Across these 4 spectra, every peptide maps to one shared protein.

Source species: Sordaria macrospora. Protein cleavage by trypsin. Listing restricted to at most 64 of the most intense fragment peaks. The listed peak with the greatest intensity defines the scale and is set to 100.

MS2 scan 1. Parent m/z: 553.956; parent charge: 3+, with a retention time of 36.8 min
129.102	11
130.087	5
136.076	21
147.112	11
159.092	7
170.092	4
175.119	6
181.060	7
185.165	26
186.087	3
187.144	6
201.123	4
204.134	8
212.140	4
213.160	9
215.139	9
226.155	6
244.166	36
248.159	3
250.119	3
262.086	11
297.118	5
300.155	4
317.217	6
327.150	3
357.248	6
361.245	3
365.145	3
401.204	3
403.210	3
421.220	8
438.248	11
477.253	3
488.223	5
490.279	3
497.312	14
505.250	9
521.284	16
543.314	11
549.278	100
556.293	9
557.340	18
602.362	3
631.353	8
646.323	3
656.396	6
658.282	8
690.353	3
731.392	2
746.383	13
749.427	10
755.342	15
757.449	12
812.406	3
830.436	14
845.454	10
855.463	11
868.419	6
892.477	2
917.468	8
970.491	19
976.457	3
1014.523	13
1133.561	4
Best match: RYTQPPC(cam)TLADIPK
Estimated probability: 99%
Peak annotations:
549.278 b4
244.166 y2
136.076 Imm-Y
521.284 a4
1014.523 y9
757.449 y7
129.102 y1-H2O
262.086 internal C(cam)T
543.314 y5
147.112 y1
215.139 internal TL
556.293 y10²⁺
421.220 b3
658.282 internal PC(cam)TLAD
917.468 y8
656.396 y6
357.248 y3
226.155 y2-H2O
187.144 internal TL-CO
130.087 y1-NH3
300.155 internal LAD
403.210 b3-H2O
646.323 b5
401.204 internal TLAD

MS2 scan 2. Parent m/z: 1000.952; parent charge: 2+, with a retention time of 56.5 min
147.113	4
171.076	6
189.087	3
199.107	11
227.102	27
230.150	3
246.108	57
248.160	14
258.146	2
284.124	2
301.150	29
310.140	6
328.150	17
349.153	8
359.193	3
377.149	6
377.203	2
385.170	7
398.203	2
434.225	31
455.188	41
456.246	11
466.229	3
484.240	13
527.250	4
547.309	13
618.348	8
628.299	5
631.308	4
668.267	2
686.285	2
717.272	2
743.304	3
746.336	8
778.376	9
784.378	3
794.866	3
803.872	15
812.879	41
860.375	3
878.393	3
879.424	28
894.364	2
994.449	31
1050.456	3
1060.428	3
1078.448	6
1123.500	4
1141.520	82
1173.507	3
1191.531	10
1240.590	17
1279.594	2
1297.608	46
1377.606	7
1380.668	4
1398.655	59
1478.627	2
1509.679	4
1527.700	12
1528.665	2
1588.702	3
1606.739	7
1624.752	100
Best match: TSGMPETGVFDTC(cam)AIGETK
Estimated probability: 99%
Peak annotations:
1624.752 y15
1141.520 y10
1398.655 y13
246.108 b3
1297.608 y12
812.879 y15²⁺
434.225 y4
994.449 y9
879.424 y8
227.102 internal PE
328.150 internal PET
1240.590 y11
803.872 y15-H2O²⁺
248.160 y2
484.240 internal PETGV
547.309 y5
1527.700 y14
199.107 internal PE-CO
778.376 y7
349.153 a4
618.348 y6
1606.739 y15-H2O
385.170 internal PETG
310.140 internal PET-H2O
377.149 b4
171.076 b2-H2O
1509.679 y14-H2O
631.308 internal PETGVF
147.113 y1
1123.500 y10-H2O
860.375 b9
878.393 y16²⁺
359.193 y3-H2O
230.150 y2-H2O
743.304 b8-H2O
189.087 b2
377.203 y3
1279.594 y12-H2O
686.285 b7-H2O
258.146 internal TGV

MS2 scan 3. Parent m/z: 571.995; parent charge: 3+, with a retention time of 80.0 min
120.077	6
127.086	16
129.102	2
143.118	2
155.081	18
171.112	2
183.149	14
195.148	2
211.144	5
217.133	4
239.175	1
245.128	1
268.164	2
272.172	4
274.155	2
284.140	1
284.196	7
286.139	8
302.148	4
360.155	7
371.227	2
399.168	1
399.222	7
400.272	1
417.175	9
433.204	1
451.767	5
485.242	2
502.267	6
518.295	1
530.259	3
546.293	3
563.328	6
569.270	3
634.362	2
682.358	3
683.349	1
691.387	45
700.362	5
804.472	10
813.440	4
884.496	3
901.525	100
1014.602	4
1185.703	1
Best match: GPFDLGLIPIGAYKPR
Estimated probability: 99%
Peak annotations:
901.525 y8
691.387 y6
155.081 b2
127.086 a2
183.149 internal IP-CO
804.472 y7
417.175 b4
286.139 internal DLG
399.222 internal DLGL
284.196 internal LGL
360.155 internal PFD
502.267 a5
563.328 y4
700.362 b7
211.144 internal IP
1014.602 y9
813.440 b8
302.148 b3
217.133 internal PF-CO
272.172 y2
530.259 b5
884.496 y8-NH3
682.358 b7-H2O
569.270 b6-H2O
546.293 y4-NH3
634.362 y5
268.164 internal PIG
171.112 internal LG
143.118 internal LG-CO
274.155 a3
245.128 internal PF
433.204 internal FDLG
284.140 b3-H2O
399.168 b4-H2O
400.272 y3

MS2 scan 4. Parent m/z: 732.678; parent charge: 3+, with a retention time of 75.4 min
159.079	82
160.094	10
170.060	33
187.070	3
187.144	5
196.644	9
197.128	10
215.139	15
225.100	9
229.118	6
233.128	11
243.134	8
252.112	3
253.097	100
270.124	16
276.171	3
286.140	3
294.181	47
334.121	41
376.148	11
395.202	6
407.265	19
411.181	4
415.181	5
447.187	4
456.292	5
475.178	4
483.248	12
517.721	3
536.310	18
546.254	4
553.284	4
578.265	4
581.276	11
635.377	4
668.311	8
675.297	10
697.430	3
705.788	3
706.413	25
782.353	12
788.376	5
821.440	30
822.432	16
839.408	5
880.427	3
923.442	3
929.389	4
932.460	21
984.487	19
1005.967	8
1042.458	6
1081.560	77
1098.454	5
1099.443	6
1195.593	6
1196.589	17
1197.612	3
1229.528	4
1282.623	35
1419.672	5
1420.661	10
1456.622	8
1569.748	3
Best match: WM(ox)WSGLHSNPYDAVEIFK
Estimated probability: 99%
Peak annotations:
1081.560 y9
294.181 y2
334.121 b2
1282.623 y11
821.440 y7
706.413 y6
984.487 y8
407.265 y3
536.310 y4
270.124 b2-CH4SO
376.148 internal PYD
675.297 internal PYDAVE
395.202 internal SGLH
1195.593 y10
415.181 internal DAVE
1098.454 b9-NH3
1419.672 y12
447.187 internal PYDA
635.377 y5
546.254 internal PYDAV
923.442 y16-NH3²⁺
286.140 internal DAV
276.171 y2-H2O

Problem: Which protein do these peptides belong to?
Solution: Metallo-beta-lactamase domain-containing protein (SMACR_12092, A0A8S9A3D8).

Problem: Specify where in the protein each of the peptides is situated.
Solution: RYTQPPCTLADIPK (220-233), GPFDLGLIPIGAYKPR (390-405), WMWSGLHSNPYDAVEIFK (406-423), TSGMPETGVFDTCAIGETK (458-476).

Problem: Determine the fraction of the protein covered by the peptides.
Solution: 14% coverage, from 67 of 478 residues.